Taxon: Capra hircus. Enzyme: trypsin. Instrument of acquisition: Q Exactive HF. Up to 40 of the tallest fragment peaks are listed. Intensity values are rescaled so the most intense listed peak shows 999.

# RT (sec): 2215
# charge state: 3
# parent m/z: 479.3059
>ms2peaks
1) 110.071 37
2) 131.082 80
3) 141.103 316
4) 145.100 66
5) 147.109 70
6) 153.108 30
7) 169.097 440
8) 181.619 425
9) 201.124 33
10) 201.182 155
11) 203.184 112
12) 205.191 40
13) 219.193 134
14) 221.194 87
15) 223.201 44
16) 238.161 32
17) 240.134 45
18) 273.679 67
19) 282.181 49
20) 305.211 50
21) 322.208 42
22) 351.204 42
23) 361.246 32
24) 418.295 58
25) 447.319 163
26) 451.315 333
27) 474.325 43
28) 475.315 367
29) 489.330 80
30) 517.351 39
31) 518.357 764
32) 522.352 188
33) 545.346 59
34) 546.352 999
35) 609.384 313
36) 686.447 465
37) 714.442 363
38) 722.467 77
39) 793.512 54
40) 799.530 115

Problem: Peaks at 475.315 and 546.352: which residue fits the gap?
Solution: The residue matching the gap of 71.037 is alanine (A), residue mass 71.037.

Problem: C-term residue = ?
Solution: Lysine (K).

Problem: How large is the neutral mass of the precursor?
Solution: Evaluating 3 × (m/z − 1.00728) gives 1434.896 Da.

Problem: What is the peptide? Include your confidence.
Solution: [iTRAQ8plex]-AVAPAGTLK[iTRAQ8plex]
Probability: 0.98

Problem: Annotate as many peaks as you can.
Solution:
141.103 internal AP-CO
169.097 internal AP
240.134 internal APA
305.211 cleaved tag
447.319 a2
451.315 y1
475.315 b2
518.357 a3
546.352 b3
686.447 a5
714.442 b5
722.467 y4
793.512 y5

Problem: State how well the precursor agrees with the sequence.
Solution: Calculation gives m/z 479.3079, hence an error of -4.2 ppm.